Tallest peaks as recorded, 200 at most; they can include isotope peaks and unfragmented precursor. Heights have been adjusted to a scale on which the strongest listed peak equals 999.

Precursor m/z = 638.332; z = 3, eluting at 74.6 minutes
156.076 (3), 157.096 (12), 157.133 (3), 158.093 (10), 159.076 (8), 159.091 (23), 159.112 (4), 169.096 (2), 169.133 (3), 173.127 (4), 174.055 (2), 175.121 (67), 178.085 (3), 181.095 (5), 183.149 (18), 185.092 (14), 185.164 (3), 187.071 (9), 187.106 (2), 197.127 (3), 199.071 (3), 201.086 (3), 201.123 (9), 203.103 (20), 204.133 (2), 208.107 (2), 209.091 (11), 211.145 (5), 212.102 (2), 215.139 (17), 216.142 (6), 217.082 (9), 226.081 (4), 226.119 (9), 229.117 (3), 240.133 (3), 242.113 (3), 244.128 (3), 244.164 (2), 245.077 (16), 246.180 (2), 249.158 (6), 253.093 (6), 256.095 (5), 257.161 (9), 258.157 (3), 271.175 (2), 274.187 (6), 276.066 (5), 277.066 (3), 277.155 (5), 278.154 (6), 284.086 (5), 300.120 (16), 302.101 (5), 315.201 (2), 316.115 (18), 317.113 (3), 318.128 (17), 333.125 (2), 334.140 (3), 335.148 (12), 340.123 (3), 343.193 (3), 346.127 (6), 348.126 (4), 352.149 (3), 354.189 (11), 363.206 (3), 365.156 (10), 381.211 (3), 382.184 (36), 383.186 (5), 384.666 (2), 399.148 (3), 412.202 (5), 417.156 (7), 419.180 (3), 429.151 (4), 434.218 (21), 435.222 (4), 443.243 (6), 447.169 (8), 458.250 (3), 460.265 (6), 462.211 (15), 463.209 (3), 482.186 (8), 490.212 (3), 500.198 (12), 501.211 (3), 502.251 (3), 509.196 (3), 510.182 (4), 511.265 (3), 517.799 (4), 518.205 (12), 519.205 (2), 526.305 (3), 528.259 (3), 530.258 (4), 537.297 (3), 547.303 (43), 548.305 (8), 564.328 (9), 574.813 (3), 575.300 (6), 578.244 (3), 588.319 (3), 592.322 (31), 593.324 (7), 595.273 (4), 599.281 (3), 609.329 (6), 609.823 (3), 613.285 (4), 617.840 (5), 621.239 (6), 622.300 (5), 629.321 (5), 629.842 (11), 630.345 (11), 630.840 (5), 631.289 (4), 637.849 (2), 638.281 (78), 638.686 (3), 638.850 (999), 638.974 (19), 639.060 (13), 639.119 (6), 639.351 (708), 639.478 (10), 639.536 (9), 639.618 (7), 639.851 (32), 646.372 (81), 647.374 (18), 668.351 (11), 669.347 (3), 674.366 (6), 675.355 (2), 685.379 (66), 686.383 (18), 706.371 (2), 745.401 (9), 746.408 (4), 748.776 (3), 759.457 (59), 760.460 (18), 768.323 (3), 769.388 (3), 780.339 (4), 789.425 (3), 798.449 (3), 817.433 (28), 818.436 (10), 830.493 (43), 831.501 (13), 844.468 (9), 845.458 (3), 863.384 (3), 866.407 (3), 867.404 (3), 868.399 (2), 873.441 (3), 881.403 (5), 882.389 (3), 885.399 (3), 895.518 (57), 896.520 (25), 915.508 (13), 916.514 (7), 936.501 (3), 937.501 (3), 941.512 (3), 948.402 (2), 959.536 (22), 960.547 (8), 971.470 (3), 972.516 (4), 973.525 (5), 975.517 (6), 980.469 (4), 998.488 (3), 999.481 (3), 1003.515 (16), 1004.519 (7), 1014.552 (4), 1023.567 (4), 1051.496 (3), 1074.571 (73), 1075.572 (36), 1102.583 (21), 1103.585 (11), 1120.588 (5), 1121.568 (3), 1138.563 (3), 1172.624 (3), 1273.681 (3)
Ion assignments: y13-NH3++ = 685.379, y8+ = 915.508, b2-NH3+ = 209.091, y6+ = 745.401, b2+ = 226.119, y7+ = 844.468, y8+ isotope = 916.514, y5+ = 674.366, b9-H2O+ = 881.403, y6+ isotope = 746.408, b5-NH3+ = 510.182, b10-H2O+ = 980.469, b9-NH3+ = 882.389, b5-H2O+ = 509.196, b10+ = 998.488, y2+ = 246.180, b2-H2O+ = 208.107
Likeliest peptide: QPGEDITGTVAVAHQYVK (probable, 90%)
Molecular formula: C84H133N23O28
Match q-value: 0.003
Stretches of unproven order: Q1-P2, G3-V10, H14-Y16, V17-K18
Likely interfering peptide: TTDEAIVLVC[Carbamidomethyl]R, charge 2, m/z 638.83; its peaks: y1+ = 175.121, b2+ = 203.103, b3+ = 318.128, y2+ = 335.148, y3+ = 434.218, y4+ = 547.303, y5+ = 646.372, y6+ = 759.457, y7+ = 830.493, y8+ = 959.536, y9+ = 1074.571

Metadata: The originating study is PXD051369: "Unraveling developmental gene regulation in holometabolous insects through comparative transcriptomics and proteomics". Sample species: Bombyx mori. Sample conditions: material: whole animal; time: egg, freshly laid (white); stage: egg. The protein sample was treated with trypsin for digestion. Precursors were fragmented using HCD; instrument: Orbitrap Exploris 480.